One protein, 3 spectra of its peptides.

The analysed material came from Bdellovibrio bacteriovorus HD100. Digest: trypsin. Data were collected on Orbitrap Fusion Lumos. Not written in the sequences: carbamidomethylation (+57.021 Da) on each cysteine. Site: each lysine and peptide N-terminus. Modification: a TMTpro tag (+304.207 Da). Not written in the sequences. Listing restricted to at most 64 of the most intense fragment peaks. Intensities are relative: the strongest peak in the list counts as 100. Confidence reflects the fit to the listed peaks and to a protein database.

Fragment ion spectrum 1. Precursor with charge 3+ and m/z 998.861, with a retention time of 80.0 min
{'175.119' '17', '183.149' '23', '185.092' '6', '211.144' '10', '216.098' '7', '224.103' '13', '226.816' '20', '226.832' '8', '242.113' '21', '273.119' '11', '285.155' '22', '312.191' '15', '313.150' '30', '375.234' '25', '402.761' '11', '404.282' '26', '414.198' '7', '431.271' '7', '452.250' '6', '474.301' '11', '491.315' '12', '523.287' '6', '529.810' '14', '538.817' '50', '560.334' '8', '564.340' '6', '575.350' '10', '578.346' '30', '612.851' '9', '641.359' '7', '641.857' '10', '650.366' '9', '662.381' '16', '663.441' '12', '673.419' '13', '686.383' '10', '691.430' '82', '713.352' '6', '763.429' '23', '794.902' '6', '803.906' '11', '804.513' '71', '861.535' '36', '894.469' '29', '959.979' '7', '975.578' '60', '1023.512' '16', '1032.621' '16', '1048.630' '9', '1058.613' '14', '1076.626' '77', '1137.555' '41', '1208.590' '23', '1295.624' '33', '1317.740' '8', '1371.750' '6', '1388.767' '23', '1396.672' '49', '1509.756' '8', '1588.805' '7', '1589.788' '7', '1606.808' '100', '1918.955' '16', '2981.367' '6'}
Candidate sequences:
#1 VSSLLGNTPSGAPITSANEMTSTVTVR	99%
Fragment annotation: 175.119 y1, 375.234 y3, 474.301 y4, 575.350 y5, 662.381 y6, 763.429 y7, 894.469 y8, 1023.512 y9, 1137.555 y10, 1208.590 y11, 1295.624 y12, 1396.672 y13, 1509.756 y14, 1606.808 y15, 803.906 y15^2, 1918.955 y19, 959.979 y19^2, 404.282 b1, 491.315 b2, 578.346 b3, 691.430 b4, 804.513 b5, 861.535 b6, 975.578 b7, 1076.626 b8, 1317.740 b11, 1388.767 b12, 1588.805 y15-H2O, 1589.788 y15-NH3, 794.902 y15-H2O^2, 560.334 b3-H2O, 673.419 b4-H2O, 1058.613 b8-H2O, 1371.750 b12-NH3, 1048.630 a8, 183.149 int PI-CO, 185.092 int PS, 211.144 int PI, 216.098 int NT, 224.103 int PSG-H2O, 242.113 int PSG, 273.119 int GNT, 285.155 int LGN, 312.191 int PIT, 313.150 int NTP, 523.287 int PSGAPI

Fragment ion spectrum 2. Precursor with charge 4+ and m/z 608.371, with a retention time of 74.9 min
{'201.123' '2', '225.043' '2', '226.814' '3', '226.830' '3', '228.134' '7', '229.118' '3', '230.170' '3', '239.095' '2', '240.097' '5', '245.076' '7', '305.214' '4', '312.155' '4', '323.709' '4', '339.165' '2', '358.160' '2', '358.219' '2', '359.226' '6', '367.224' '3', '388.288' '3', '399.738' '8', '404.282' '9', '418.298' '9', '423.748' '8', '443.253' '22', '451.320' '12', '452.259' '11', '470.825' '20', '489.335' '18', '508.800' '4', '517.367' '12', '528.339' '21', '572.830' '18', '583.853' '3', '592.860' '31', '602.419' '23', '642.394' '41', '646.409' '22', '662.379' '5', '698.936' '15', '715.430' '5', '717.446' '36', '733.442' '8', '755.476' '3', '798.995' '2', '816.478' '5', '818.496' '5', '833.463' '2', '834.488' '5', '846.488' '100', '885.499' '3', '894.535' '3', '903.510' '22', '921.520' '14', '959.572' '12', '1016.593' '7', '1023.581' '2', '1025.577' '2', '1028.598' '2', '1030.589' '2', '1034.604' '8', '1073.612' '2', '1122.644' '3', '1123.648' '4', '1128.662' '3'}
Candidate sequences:
#1 VLESTSLIVEDGKK	99%
Fragment annotation: 451.320 y1, 470.825 y3^2, 528.339 y4^2, 592.860 y5^2, 642.394 y6^2, 698.936 y7^2, 755.476 y8^2, 798.995 y9^2, 404.282 b1, 517.367 b2, 646.409 b3, 733.442 b4, 834.488 b5, 921.520 b6, 1034.604 b7, 583.853 y5-H2O^2, 715.430 b4-H2O, 816.478 b5-H2O, 903.510 b6-H2O, 1016.593 b7-H2O, 201.123 int SL, 229.118 int VE, 245.076 int ED, 305.214 cleaved tag

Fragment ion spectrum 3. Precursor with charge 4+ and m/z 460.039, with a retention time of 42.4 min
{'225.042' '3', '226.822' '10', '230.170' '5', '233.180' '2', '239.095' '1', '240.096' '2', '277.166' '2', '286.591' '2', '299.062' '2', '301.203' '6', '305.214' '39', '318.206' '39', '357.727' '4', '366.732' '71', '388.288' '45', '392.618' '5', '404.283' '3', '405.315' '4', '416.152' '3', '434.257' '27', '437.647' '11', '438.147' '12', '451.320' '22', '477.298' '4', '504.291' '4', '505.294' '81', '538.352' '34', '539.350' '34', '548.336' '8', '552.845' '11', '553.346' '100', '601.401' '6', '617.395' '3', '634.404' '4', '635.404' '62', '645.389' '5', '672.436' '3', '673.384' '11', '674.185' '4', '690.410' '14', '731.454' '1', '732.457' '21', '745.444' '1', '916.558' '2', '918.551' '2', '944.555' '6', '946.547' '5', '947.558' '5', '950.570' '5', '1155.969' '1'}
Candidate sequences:
#1 EAPAKPPSK	99%
Fragment annotation: 451.320 y1, 538.352 y2, 635.404 y3, 318.206 y3^2, 732.457 y4, 366.732 y4^2, 434.257 b1, 505.294 b2, 673.384 b4, 553.346 b5^2, 617.395 y3-H2O, 357.727 y4-H2O^2, 477.298 a2, 645.389 a4, 601.401 int PAK, 672.436 int APAK, 305.214 cleaved tag

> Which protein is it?
Putative pilus assembly transmembrane protein (PilQ, Q6MRH2).

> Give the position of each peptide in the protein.
EAPAKPPSK (266-274), VLESTSLIVEDGKK (345-358), VSSLLGNTPSGAPITSANEMTSTVTVR (411-437).

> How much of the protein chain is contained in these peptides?
50 of 509 residues, which is 10%.